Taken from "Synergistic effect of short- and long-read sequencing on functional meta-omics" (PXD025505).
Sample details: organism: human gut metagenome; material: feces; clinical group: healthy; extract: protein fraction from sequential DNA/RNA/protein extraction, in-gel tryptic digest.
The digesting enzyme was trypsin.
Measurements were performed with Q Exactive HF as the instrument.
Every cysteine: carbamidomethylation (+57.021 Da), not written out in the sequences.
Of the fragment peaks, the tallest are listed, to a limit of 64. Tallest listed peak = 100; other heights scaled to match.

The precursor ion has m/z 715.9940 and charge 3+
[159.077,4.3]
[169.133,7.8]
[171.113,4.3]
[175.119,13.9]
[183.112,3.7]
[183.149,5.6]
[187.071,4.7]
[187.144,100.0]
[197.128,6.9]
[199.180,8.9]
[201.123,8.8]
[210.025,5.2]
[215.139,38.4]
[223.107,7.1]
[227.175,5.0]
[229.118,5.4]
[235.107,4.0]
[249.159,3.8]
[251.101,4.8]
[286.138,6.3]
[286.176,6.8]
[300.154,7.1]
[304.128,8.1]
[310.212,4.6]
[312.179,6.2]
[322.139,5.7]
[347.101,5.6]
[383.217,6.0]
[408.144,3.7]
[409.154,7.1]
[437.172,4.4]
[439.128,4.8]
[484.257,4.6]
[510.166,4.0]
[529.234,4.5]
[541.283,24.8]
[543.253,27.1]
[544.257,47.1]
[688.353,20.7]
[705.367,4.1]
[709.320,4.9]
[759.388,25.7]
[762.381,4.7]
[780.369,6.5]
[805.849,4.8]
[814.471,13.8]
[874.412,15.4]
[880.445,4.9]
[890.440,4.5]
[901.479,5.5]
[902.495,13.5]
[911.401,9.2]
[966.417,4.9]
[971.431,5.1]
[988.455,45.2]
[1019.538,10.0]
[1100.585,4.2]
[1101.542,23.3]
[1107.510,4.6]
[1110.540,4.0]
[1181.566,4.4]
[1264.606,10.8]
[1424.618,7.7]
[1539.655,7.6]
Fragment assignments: {"int AS": 159.077, "y1+": 175.119, "int AD": 187.071, "a2+": 187.144, "b2-H2O+": 197.128, "b2+": 215.139, "int SY-CO": 223.107, "int YA": 235.107, "int SY": 251.101, "b3+": 286.176, "int ASY-H2O": 304.128, "y2+": 312.179, "int ASY": 322.139, "int ADC": 347.101, "y3+": 383.217, "int DCY": 439.128, "y4+": 484.257, "int YADC": 510.166, "y5+": 541.283, "y6+": 688.353, "y7+": 759.388, "y14++": 805.849, "y8+": 874.412, "y17++": 966.417, "y9-NH3+": 971.431, "y9+": 988.455, "y10+": 1101.542, "y11+": 1264.606, "y12+": 1424.618, "y13+": 1539.655}
Best hit: TLASYADCYINDAFGTAHR (prob. 0.99)
Mods: only the fixed ones | Calculated mass: 2144.9586 Da | Precursor error: +0.8 ppm | Share of listed intensity explained: 62% | Backbone bonds with an ion: 16 of 18 | Precursor neutral mass: 2144.960 Da